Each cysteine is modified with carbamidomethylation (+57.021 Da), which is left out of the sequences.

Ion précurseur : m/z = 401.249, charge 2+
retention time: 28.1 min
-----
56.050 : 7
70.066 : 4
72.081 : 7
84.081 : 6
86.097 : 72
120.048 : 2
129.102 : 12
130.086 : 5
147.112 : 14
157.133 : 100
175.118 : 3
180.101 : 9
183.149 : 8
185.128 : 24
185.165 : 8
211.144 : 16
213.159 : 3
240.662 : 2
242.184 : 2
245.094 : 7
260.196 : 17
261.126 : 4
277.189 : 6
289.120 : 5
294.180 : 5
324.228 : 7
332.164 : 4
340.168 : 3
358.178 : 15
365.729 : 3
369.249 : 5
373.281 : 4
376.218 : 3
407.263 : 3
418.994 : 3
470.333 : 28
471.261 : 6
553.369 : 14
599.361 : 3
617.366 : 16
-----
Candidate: AIM[Oxidation]PIIK
Confidence in the match: 0.99
Mods: oxidation on M3 | Monoisotopic mass: 800.4830 Da | Bond coverage: 6 of 6 | From protein: RNA helicase (ASPBRDRAFT_378472, A0A1L9UVV3) | Residues: 55-61
Fragment assignments:
-----
56.050 : 7 (none)
70.066 : 4 (imm. P)
72.081 : 7 (none)
84.081 : 6 (imm. K-NH3)
86.097 : 72 (imm. L/I)
120.048 : 2 (none)
129.102 : 12 (y1-H2O+)
130.086 : 5 (y1-NH3+)
147.112 : 14 (y1+)
157.133 : 100 (a2+)
175.118 : 3 (none)
180.101 : 9 (none)
183.149 : 8 (internal-PI-CO)
185.128 : 24 (b2+)
185.165 : 8 (none)
211.144 : 16 (internal-PI)
213.159 : 3 (none)
240.662 : 2 (none)
242.184 : 2 (y2-H2O+)
245.094 : 7 (internal-M[Oxidation]P)
260.196 : 17 (y2+)
261.126 : 4 (internal-IM[Oxidation])
277.189 : 6 (none)
289.120 : 5 (none)
294.180 : 5 (none)
324.228 : 7 (internal-PII)
332.164 : 4 (b3+)
340.168 : 3 (none)
358.178 : 15 (internal-IM[Oxidation]P)
365.729 : 3 (y6++)
369.249 : 5 (precursor-CH4SO++)
373.281 : 4 (y3+)
376.218 : 3 (none)
407.263 : 3 (none)
418.994 : 3 (none)
470.333 : 28 (y4+)
471.261 : 6 (internal-IM[Oxidation]PI)
553.369 : 14 (y5-CH4SO+)
599.361 : 3 (none)
617.366 : 16 (y5+)
-----

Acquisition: Biological source: Aspergillus brasiliensis CBS 101740. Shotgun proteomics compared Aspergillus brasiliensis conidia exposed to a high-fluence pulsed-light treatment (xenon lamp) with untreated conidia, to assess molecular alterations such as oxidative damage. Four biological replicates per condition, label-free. Recorded for this sample: strain: CBS 101740; material: conidia; treatment: pulsed light; dose: 1.24 J/cm2. The digestion used trypsin. Data acquired on Q Exactive HF.